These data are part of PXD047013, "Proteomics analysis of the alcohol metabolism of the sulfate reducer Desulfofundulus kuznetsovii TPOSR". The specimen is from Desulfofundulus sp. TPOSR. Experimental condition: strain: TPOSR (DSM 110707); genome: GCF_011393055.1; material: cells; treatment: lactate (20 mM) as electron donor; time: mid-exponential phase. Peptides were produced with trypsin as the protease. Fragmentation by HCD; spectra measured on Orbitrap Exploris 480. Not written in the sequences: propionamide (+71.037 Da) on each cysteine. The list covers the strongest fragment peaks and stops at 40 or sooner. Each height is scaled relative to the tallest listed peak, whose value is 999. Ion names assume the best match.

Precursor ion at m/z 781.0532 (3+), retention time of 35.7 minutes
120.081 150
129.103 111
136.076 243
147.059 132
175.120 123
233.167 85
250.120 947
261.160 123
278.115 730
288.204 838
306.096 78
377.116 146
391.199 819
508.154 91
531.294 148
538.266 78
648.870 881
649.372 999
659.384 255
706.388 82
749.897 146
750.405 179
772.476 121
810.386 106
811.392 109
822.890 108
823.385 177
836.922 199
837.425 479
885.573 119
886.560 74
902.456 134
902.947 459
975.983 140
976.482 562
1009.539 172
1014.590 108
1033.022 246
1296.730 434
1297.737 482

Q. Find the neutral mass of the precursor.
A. The expression (m/z − 1.00728) × 3 evaluates to 2340.138 Da.

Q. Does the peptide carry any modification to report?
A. Nope.

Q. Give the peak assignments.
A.
y1+ +R	175.120
y2+ +I	288.204
y4+ +QD	531.294
y5+ +K	659.384
y6+ +I	772.476
y8+ +EL	1014.590
y11+ +PGQ	1296.730
y11++	648.870
y12++ +D	706.388
y13++ +S	749.897
y14++ +C	836.922
y15++ +M	902.456
y16++ +F	975.983
b2+ +NY	278.115
b3+ +L	391.199
b4+ +F	538.266
a2+	250.120
LF-CO internal	233.167
LF internal	261.160
MC internal	306.096
CSD internal	377.116
MCSD internal	508.154
F immonium	120.081
Y immonium	136.076
y11++ isotope	649.372
y13++ isotope	750.405
y11+ isotope	1297.737

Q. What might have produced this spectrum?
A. NYLFMCSDPGQELIKQDIR, 99%

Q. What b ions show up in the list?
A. b2, b3 and b4.